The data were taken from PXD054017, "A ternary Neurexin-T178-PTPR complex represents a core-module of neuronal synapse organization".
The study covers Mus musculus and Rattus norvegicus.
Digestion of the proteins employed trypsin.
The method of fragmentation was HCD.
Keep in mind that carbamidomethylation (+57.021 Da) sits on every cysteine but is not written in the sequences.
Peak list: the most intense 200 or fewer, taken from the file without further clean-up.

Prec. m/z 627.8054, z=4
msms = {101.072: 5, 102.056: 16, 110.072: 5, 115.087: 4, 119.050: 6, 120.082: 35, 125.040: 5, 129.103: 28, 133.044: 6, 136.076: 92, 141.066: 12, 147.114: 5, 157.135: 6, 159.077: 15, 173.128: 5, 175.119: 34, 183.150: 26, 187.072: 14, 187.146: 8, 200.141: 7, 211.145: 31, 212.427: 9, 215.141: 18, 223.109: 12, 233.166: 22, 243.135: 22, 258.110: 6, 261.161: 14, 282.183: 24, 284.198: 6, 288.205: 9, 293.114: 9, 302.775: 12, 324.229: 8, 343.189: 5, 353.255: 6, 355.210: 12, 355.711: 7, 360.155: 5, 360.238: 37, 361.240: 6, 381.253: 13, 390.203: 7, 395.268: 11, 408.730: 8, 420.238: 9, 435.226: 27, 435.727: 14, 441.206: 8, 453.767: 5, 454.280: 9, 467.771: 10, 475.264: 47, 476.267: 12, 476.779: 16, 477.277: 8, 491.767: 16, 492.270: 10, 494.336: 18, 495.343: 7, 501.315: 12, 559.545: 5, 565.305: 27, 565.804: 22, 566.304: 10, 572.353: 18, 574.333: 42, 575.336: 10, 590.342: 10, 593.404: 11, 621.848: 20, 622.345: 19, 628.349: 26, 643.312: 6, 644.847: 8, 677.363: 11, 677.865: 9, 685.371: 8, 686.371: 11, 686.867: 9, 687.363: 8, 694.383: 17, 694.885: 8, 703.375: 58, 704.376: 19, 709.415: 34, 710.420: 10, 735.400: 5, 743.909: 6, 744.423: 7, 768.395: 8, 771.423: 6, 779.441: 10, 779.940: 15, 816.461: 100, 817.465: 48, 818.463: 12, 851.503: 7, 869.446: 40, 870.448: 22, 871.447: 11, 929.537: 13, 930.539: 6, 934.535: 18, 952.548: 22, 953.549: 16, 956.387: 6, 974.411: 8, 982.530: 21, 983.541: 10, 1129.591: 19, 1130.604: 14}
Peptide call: ADAKQEEDSYEIFICHANVIR
Confidence in the match: 0.99
Mods: only the fixed ones; Calculated mass: 2507.1751 Da; Precursor error: +6.9 ppm; Share of listed intensity explained: 40%; Bonds covered: 14 of 20; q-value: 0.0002
Labelled peaks: Q immonium = 101.072, E immonium = 102.056, H immonium = 110.072, F immonium = 120.082, C(cam) immonium = 133.044, Y immonium = 136.076, a2 = 159.077, y1 = 175.119, b2 = 187.072, b3 = 258.110, y2 = 288.205, y6++ = 355.210, y6++ M+1 = 355.711, internal-EIF = 390.203, y7++ = 435.226, y7++ M+1 = 435.727, y8++ = 491.767, y8++ M+1 = 492.270, y4 = 501.315, y9++ = 565.305, y9++ M+1 = 565.804, y9++ M+2 = 566.304, y5 = 572.353, y10++ = 621.848, y10++ M+1 = 622.345, b6 = 643.312, y11-H2O++ = 677.363, y11-H2O++ M+1 = 677.865, y11++ = 686.371, y11++ M+1 = 686.867, y11++ M+2 = 687.363, y6 = 709.415, y6 M+1 = 710.420, y7 = 869.446, y7 M+1 = 870.448, y7 M+2 = 871.447, b9-H2O = 956.387, b9 = 974.411, y8 = 982.530, y8 M+1 = 983.541, y9 = 1129.591, y9 M+1 = 1130.604